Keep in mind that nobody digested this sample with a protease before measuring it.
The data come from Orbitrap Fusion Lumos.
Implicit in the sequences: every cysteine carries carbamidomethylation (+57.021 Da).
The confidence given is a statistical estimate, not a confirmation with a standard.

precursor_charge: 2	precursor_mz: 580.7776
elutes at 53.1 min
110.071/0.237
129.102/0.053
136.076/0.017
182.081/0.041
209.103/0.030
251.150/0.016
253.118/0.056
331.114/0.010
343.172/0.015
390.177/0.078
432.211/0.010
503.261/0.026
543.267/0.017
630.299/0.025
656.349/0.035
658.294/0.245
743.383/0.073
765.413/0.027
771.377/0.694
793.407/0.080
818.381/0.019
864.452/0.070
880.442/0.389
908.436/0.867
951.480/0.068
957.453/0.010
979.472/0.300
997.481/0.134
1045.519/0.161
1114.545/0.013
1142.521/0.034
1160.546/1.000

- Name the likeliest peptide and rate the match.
  DARWEIHAY
Confidence in the match: 99%
Alternative assignments: n/a

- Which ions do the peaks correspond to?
  1160.546	p
908.436	b7
771.377	b6
880.442	a7
979.472	b8
658.294	b5
110.071	imm(H)
1045.519	y8
390.177	y3
743.383	a6
951.480	a8
253.118	y2
182.081	y1
209.103	int(HA)
503.261	y4
630.299	a5
818.381	y6
136.076	imm(Y)
543.267	int(ARWE)
251.150	int(IH)
343.172	b3
957.453	y7-NH3

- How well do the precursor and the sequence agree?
  Computed m/z 580.7778, giving -0.4 ppm error.

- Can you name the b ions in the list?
  b3, b5, b6, b7 and b8.

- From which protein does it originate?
  Serine/threonine-protein kinase D3 (PRKD3, O94806, Homo sapiens), residues 859 to 867.